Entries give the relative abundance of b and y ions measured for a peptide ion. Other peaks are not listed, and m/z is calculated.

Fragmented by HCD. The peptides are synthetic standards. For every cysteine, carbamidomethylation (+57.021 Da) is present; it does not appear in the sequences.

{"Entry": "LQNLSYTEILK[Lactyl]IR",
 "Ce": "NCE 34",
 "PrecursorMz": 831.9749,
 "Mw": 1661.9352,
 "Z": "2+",
 "ions": [[175.119,13,"y1"],[242.150,45,"b2"],[288.203,6,"y2"],[356.193,39,"b3"],[469.277,5,"b4"],[488.319,13,"y3"],[556.309,1,"b5"],[601.403,15,"y4"],[714.487,15,"y5"],[843.530,19,"y6"],[944.578,43,"y7"],[1107.641,47,"y8"],[1194.673,100,"y9"],[1307.757,22,"y10"],[1421.800,62,"y11"]]}

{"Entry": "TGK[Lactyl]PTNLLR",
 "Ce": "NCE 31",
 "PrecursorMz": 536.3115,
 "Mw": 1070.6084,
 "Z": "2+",
 "ions": [[159.076,3,"b2"],[175.119,21,"y1"],[288.203,40,"y2"],[308.692,1,"y5^2"],[336.172,1,"b6^2"],[357.219,5,"y6^2"],[359.193,36,"b3"],[401.287,2,"y3"],[457.277,10,"y7^2"],[485.788,1,"y8^2"],[515.330,2,"y4"],[557.293,1,"b5"],[616.378,3,"y5"],[671.336,1,"b6"],[713.430,100,"y6"],[784.420,1,"b7"],[913.547,1,"y7"],[970.568,1,"y8"]]}

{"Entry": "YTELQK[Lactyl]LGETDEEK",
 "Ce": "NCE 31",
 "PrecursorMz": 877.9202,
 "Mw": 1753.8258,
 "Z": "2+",
 "ions": [[147.113,24,"y1"],[265.118,22,"b2"],[276.155,12,"y2"],[394.161,34,"b3"],[405.198,8,"y3"],[507.245,15,"b4"],[520.225,10,"y4"],[560.772,2,"y9^2"],[621.273,33,"y5"],[624.801,4,"y10^2"],[635.304,6,"b5"],[675.825,1,"b11^2"],[750.315,11,"y6"],[804.867,1,"b13^2"],[807.337,100,"y7"],[835.420,8,"b6"],[920.421,58,"y8"],[948.504,2,"b7"],[1005.525,1,"b8"],[1120.537,40,"y9"],[1134.568,1,"b9"],[1235.615,1,"b10"],[1248.595,13,"y10"],[1350.642,1,"b11"],[1361.679,21,"y11"],[1490.722,8,"y12"],[1591.770,1,"y13"],[1608.728,1,"b13"]]}

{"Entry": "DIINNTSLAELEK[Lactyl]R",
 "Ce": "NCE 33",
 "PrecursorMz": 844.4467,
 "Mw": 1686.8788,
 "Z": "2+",
 "ions": [[175.119,26,"y1"],[229.118,70,"b2"],[342.202,16,"b3"],[375.235,39,"y2"],[456.245,5,"b4"],[504.278,26,"y3"],[570.288,5,"b5"],[617.362,35,"y4"],[671.336,4,"b6"],[746.404,46,"y5"],[758.368,2,"b7"],[817.441,91,"y6"],[871.452,1,"b8"],[930.525,50,"y7"],[1017.557,100,"y8"],[1118.605,62,"y9"],[1232.648,55,"y10"],[1313.658,2,"b12"],[1346.691,80,"y11"],[1459.775,11,"y12"]]}